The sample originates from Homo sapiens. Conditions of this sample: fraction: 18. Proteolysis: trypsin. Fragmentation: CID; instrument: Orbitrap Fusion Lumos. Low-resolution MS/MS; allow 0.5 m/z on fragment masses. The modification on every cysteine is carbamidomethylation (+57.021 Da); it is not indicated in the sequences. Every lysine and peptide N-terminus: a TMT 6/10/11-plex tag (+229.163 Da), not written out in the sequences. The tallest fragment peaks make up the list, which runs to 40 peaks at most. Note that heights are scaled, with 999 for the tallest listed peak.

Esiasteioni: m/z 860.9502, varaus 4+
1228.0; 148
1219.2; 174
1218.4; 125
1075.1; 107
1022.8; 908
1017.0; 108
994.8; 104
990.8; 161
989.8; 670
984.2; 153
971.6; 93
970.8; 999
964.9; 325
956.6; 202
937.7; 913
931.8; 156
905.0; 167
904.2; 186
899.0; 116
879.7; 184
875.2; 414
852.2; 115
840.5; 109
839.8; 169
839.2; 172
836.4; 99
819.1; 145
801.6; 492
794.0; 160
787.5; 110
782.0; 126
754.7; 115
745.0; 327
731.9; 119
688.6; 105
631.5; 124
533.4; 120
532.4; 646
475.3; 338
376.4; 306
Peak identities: 376.4 (y_1+ +K), 475.3 (y_2+ +V), 532.4 (y_3+ +G), 631.5 (y_4+ +V), 787.5 (y_6+ +GV), 745.0 (b_12++), 801.6 (b_13++ +L), 875.2 (b_14++ +F), 1075.1 (b_18++), 1228.0 (b_21++ +M[Oxidation]SA), 956.6 (a_8+), 533.4 (y_3+ M+1)
Leading candidate: ASPGNLSQFEDILFGNNDM[Oxidation]SASIGVVGVK (possible, 60%)